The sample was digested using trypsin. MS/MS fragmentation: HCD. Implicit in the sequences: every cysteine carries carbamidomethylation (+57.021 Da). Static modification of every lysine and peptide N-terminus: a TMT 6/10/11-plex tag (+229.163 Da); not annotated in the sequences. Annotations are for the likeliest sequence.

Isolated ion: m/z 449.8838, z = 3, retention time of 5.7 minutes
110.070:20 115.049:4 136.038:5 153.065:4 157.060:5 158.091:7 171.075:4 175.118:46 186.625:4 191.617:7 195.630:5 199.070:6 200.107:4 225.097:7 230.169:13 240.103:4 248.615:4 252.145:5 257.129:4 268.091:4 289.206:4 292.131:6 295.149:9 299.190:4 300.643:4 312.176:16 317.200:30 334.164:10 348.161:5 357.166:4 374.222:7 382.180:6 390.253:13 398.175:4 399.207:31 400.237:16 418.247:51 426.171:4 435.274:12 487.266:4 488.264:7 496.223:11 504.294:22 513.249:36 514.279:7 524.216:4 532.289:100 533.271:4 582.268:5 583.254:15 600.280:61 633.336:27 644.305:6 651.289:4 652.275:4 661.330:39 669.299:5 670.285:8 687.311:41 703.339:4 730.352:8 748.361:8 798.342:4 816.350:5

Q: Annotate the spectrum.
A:
- imm(H), 110.07
- y1-NH3, 158.09
- y1, 175.12
- y3^2, 200.11
- int. SH, 225.10
- tag ion, 230.17
- y4-NH3^2, 248.62
- y4^2, 257.13
- a1, 289.21
- y5-NH3^2, 292.13
- y2-NH3, 295.15
- y5^2, 300.64
- y2, 312.18
- b1, 317.20
- y3-NH3, 382.18
- a2, 390.25
- y3, 399.21
- b2-H2O, 400.24
- b2, 418.25
- int. SNSH, 426.17
- y4-NH3, 496.22
- a3, 504.29
- y4, 513.25
- b3-H2O, 514.28
- b3, 532.29
- y5-H2O, 582.27
- y5-NH3, 583.25
- y5, 600.28
- a4, 633.34
- b4-NH3, 644.31
- b4, 661.33
- y6-H2O, 669.30
- y6-NH3, 670.29
- y6, 687.31
- b5-H2O, 730.35
- b5, 748.36
- y7-H2O, 798.34
- y7, 816.35

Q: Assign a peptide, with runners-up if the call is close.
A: STNESSNSHR (prob. 99%)

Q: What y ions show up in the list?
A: y1, y2, y3, y4, y5, y6 and y7.